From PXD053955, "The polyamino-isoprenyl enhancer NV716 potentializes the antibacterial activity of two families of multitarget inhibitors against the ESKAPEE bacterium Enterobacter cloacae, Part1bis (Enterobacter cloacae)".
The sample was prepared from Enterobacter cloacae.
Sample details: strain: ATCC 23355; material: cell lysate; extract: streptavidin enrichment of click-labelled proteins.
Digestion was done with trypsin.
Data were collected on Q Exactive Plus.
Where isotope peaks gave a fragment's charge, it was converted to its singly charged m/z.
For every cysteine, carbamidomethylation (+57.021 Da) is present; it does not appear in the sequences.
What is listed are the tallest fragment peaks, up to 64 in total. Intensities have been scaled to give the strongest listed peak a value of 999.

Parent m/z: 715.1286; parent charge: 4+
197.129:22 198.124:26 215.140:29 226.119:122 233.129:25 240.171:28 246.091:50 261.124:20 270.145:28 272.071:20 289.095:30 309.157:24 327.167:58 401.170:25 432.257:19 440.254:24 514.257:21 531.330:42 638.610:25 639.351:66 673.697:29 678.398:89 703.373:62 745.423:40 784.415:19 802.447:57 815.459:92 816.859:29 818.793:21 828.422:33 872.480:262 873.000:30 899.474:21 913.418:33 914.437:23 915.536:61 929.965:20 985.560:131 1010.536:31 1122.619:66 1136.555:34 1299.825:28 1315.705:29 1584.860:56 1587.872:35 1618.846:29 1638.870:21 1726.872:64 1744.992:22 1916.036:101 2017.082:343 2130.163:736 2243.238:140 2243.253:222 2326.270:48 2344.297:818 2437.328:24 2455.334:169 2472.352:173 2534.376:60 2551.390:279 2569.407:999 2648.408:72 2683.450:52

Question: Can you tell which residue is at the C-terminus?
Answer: Arginine, symbol R.

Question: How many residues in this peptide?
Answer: Length: 26 residues.

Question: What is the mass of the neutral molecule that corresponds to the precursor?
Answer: 2856.485 Da, where the mass equals 4 times (m/z − 1.00728).

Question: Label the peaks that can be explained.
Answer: 2569.407 (y(24)), 2344.297 (y(22)), 2130.163 (y(20)), 2017.082 (y(19)), 2551.390 (y(24)-H2O), 872.480 (y(8)), 2472.352 (y(23)), 2455.334 (y(23)-NH3), 2243.238 (y(21)), 985.560 (y(9)), 226.119 (int. PQ), 1916.036 (y(18)), 815.459 (y(7)), 678.398 (y(6)), 639.351 (y(18) 3+), 1122.619 (y(10)), 327.167 (int. PQT), 2683.450 (y(25)), 2326.270 (y(22)-H2O), 531.330 (y(5)), 1587.872 (y(15)), 828.422 (b(23) 3+), 289.095 (b(2)), 215.140 (int. TI), 198.124 (int. PQ-CO), 440.254 (int. PQTI), 309.157 (int. PQT-H2O), 197.129 (int. TI-H2O), 272.071 (b(2)-NH3), 432.257 (y(4))

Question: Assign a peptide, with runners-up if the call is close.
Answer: [Carbamyl]-MNPQTILTGDRPTGPLHLGHFVGSLR, highly likely

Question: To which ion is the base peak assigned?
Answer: The ion observed at m/z 2569.407 is y(24). It represents the last 24 residues (PQTILTGDRPTGPLHLGHFVGSLR), charge 1+.

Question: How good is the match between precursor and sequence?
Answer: Computed m/z 715.1277, giving +1.3 ppm error.

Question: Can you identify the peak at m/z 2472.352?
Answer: The ion at m/z 2472.352 is y(23), corresponding to the last 23 residues (QTILTGDRPTGPLHLGHFVGSLR), charge 1+.

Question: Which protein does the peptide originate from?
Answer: Tryptophan--tRNA ligase (trpS_2, A0A0M7IH96), residues 1 to 26 (shared; other genes: 1).